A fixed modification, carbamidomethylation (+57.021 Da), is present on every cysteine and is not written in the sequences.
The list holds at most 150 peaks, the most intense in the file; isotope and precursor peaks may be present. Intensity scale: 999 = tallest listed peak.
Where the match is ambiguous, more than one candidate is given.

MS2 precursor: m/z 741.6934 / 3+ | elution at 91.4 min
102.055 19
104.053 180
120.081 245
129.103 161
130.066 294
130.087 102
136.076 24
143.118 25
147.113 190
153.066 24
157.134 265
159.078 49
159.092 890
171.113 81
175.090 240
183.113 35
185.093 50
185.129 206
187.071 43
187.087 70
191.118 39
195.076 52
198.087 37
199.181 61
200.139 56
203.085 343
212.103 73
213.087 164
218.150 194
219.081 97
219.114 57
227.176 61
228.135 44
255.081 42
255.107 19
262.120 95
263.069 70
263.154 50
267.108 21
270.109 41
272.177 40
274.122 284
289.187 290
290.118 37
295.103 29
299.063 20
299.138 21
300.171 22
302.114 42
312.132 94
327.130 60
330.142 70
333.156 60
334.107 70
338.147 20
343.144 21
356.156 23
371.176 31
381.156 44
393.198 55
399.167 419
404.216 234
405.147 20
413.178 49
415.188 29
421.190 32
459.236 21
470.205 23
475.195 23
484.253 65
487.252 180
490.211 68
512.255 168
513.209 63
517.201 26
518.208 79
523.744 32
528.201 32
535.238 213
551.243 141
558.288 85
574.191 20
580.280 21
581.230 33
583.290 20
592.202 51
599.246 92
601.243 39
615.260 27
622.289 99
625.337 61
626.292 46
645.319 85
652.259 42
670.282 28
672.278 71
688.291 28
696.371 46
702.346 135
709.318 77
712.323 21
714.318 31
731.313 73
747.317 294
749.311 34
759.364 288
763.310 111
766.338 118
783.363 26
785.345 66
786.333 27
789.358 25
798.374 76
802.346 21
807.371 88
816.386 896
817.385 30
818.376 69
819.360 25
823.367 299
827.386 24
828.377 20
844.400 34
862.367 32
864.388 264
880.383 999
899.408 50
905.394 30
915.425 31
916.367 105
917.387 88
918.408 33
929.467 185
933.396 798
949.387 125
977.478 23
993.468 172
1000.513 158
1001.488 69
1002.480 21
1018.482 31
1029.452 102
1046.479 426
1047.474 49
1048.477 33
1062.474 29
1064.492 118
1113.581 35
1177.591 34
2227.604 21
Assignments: 880.383 y10; 816.386 y10-CH4SO; 159.092 W immonium; 933.396 b8; 1046.479 b9; 399.167 int. PDW; 203.085 b2; 823.367 y9; 747.317 b7; 289.187 y3; 759.364 y9-CH4SO; 274.122 b3; 157.134 int. IA-CO; 120.081 F immonium; 175.090 a2; 404.216 y4; 535.238 b5; 185.129 int. IA; 218.150 y2; 147.113 y1; 929.467 y11-CH4SO; 104.053 M immonium; 487.252 y5-CH4SO; 993.468 y11; 512.255 int. PDWI; 213.087 int. PD; 129.103 y1-H2O; 1000.513 y12-CH4SO; 551.243 y5; 702.346 y8-CH4SO; 766.338 y8; 1064.492 y12; 916.367 b8-NH3; 1029.452 b9-NH3; 130.087 y1-NH3; 622.289 y6; 219.081 int. AM(ox); 262.120 int. FN; 558.288 y6-CH4SO; 645.319 y7-CH4SO; 171.113 int. LG; 518.208 b5-NH3; 709.318 y7; 212.103 int. NP; 334.107 int. AM(ox)D; 263.069 int. M(ox)D; 513.209 int. NPDW; 227.176 int. II; 199.181 int. II-CO; 625.337 int. PDWII; 327.130 int. NPD; 333.156 int. AFN; 219.114 int. AF; 200.139 y2-H2O; 393.198 a4; 185.093 int. PD-CO; 159.078 int. SA; 1047.474 b9+i; 696.371 int. PDWIIA; 228.135 int. LGG; 187.071 int. DA; 302.114 int. DW; 272.177 int. WI-CO; 191.118 int. AF-CO; 749.311 y8-NH3; 1177.591 y13; 1048.477 b9+2i; 523.744 y12-H2O²⁺; 862.367 y10-H2O; 421.190 b4; 1018.482 a9; 817.385 y10-CH4SO+i; 905.394 a8; 615.260 b6-NH3; 143.118 int. LG-CO; 300.171 int. WI; 405.147 int. AM(ox)DA
Interpretation: MAAFNPDWIIALGGGSAM(ox)DAAK (0.99)
Modifications: oxidation on M18
Formula: C98H151N25O30S2
Precursor error: +3.8 ppm
Bond coverage: 19 of 21
Neutral mass: 2222.058 Da

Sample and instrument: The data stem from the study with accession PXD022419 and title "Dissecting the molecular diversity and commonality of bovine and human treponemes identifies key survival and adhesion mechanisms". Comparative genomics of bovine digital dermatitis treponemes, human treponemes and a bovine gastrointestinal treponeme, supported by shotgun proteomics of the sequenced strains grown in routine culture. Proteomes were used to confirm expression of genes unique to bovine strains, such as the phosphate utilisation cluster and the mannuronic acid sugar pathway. The sample: organism: Treponema sp. T19; material: cell pellet. Cleavage enzyme: trypsin. MS used: Q Exactive.